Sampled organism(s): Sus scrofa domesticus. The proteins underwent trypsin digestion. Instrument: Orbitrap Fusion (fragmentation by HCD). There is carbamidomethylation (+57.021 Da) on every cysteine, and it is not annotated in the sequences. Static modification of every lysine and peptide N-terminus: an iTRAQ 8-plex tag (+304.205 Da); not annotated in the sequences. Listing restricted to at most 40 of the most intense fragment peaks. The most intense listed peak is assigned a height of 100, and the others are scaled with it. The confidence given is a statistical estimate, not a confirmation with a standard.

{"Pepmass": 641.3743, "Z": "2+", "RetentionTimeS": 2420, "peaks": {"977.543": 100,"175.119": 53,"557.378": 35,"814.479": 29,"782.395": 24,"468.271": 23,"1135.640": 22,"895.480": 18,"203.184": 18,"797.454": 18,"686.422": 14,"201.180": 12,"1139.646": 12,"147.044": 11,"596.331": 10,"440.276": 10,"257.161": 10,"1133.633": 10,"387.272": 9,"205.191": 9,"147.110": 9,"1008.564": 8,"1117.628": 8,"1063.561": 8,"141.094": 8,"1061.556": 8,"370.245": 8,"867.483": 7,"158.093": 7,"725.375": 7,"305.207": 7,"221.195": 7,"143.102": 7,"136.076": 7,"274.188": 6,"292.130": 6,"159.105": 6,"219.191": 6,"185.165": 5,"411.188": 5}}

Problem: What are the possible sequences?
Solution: YQEGILVR (prob. 0.99)

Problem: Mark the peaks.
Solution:
y1 175.119
y5 557.378
y7 814.479
b4 782.395
b1 468.271
b5 895.480
y7-NH3 797.454
y6 686.422
b2 596.331
a1 440.276
y2-NH3 257.161
y3 387.272
b6 1008.564
y3-NH3 370.245
a5 867.483
y1-NH3 158.093
b3 725.375
Y immonium 136.076
y2 274.188

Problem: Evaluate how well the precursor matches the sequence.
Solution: Expected m/z 641.3770; deviation -4.3 ppm.